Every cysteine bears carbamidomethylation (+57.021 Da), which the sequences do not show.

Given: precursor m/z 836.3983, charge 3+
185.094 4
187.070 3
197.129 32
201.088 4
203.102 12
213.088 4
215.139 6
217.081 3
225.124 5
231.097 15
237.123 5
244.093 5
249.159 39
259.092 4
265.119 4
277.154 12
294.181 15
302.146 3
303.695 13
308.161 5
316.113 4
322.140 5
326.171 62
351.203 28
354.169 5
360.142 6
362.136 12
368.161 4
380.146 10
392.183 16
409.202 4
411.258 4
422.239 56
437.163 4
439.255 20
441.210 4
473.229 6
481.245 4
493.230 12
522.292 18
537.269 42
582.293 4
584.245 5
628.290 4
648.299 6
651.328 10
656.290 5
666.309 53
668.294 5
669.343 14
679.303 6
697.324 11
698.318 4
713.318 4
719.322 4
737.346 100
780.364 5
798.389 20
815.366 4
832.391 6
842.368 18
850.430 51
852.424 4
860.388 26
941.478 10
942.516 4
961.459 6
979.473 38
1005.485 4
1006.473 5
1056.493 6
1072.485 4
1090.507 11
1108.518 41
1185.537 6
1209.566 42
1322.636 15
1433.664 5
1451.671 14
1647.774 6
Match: LYDTYGFPVELTEELAEDAGFK
Confidence: 0.99
Elemental formula: C116H167N23O39
Monoisotopic mass: 2506.1792 Da
Mass error: -2.4 ppm
Explained intensity: 83%
Backbone bonds with an ion: 18 of 21
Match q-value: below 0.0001
Protein's organism: Streptococcus mutans
Precursor neutral mass: 2506.173 Da
Interpreted peaks: 294.181 (y2), 351.203 (y3), 422.239 (y4), 537.269 (y5), 666.309 (y6), 737.346 (y7), 850.430 (y8), 979.473 (y9), 1108.518 (y10), 1209.566 (y11), 1322.636 (y12), 1451.671 (y13), 277.154 (b2), 392.183 (b3), 493.230 (b4), 656.290 (b5), 713.318 (b6), 860.388 (b7), 1056.493 (b9), 1185.537 (b10), 648.299 (y6-H2O), 961.459 (y9-H2O), 1090.507 (y10-H2O), 1433.664 (y13-H2O), 842.368 (b7-H2O), 249.159 (a2), 832.391 (a7), 187.070 (DA internal), 197.129 (PV internal), 201.088 (AE internal), 203.102 (TE-CO internal), 213.088 (TE-H2O internal), 215.139 (LT internal), 217.081 (DT internal), 231.097 (TE internal), 237.123 (TY-CO internal), 244.093 (DAG internal), 259.092 (EE internal), 265.119 (TY internal), 308.161 (PVE-H2O internal), 316.113 (AED internal), 322.140 (TYG internal), 326.171 (PVE internal), 360.142 (TEE internal), 362.136 (YDT-H2O internal), 368.161 (YGF internal), 380.146 (YDT internal), 439.255 (PVEL internal), 669.343 (PVELTE internal)

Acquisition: The material is from Streptococcus mutans serotype C. Experimental condition: material: cytoplasmic membrane; medium: Terleckyj defined medium; genotype: sfp deletion. Digested with trypsin. Data acquired on Q Exactive HF.